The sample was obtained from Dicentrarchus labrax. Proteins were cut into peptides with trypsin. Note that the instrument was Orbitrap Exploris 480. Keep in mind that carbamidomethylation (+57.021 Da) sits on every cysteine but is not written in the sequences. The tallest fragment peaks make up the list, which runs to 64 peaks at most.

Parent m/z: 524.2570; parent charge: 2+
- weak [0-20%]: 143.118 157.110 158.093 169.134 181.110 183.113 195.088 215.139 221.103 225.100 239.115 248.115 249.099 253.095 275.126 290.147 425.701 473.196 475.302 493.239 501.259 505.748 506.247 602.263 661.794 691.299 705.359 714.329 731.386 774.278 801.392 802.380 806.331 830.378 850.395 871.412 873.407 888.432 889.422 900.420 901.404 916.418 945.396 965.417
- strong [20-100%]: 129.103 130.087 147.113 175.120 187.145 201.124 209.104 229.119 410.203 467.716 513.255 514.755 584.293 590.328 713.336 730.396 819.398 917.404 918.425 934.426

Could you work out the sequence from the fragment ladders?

Precursor record: m/z 524.2570 | charge 2+ | neutral mass 1046.499 Da.

We read the y series from the C-terminus, starting from water plus a proton (19.018):
y1 147.113: +128.095 = K
y ion 475.302: +328.189 = a stretch that the mass alone does not identify
y ion 590.328: +115.026 = D
y ion 705.359: +115.031 = D
y ion 819.398: +114.039 = N
y ion 934.426: +115.028 = D
MH+ exceeds the last y ion by 113.08, corresponding to L/I

Reading the b ions from the N-terminus, with a proton (1.007) as the start:
b2 229.119: +228.112 = possibly D + L/I, or E + V, or M + P
b ion 901.404: +672.285 = a stretch that the mass alone does not identify
Interval from the last b ion to the full peptide (MH+ less H2O): 128.09 = K

Together the steps give LDNDD(328.189 Da)K, with each open stretch written as its mass. Read L as L or I.

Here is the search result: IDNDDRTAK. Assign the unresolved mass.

328.189 = RTA (calculated 328.186)
Calculated mass 1046.499 Da; observed 1046.499 Da.

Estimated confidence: 99%
Labelled peaks:
  147.113 y1
  475.302 y4
  590.328 y5
  705.359 y6
  819.398 y7
  410.203 y7++
  934.426 y8
  467.716 y8++
  229.119 b2
  901.404 b8
  129.103 y1-H2O
  130.087 y1-NH3
  801.392 y7-H2O
  802.380 y7-NH3
  916.418 y8-H2O
  917.404 y8-NH3
  201.124 a2
  873.407 a8